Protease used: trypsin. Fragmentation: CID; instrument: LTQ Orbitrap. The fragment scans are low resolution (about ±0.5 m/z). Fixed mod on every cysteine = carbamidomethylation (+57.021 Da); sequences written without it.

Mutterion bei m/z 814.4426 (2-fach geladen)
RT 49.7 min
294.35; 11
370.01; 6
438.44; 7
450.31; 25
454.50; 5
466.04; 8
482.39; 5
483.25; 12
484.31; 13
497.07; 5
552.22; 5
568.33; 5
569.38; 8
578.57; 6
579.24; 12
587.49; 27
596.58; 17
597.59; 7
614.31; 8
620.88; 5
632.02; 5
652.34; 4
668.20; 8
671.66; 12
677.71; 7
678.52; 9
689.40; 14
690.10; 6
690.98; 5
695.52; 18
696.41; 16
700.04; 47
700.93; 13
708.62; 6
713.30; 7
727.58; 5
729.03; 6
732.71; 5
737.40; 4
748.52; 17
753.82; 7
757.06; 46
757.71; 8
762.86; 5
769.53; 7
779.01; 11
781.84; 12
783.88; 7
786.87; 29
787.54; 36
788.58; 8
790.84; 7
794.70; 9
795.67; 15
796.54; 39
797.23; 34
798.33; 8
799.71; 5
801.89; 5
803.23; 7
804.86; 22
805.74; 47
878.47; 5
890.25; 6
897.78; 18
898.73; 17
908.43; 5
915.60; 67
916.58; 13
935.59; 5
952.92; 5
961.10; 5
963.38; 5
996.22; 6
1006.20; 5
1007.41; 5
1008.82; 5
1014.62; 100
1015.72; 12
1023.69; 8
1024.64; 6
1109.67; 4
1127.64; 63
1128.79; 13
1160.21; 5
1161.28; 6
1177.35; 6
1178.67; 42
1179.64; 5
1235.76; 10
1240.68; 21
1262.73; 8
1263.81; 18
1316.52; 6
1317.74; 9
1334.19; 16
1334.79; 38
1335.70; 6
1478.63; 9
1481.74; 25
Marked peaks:
y2: 294.35
y4: 450.31
y5: 587.49
y7: 787.54
y8: 915.60
y9: 1014.62
y10: 1127.64
y11: 1240.68
y12 2+: 671.66
y13 2+: 700.04
y14 2+: 757.06
b6: 614.31
b7: 713.30
b11: 1178.67
b12: 1235.76
b13: 1334.79
b14: 1481.74
y5-H2O: 569.38
y7-H2O: 769.53
y10-H2O: 1109.67
b5-H2O: 483.25
b5-NH3: 484.31
b7-H2O: 695.52
b10-H2O: 1023.69
b13-NH3: 1317.74
prec-H2O 2+: 805.74
y7 iso1: 788.58
y8 iso1: 916.58
y9 iso1: 1015.72
y10 iso1: 1128.79
b11 iso1: 1179.64
b13 iso1: 1335.70
Assignment: N(deam)NGTLLVQSLHGVFK (prob. 60%); alternatively NN(deam)GTLLVQSLHGVFK (prob. 40%)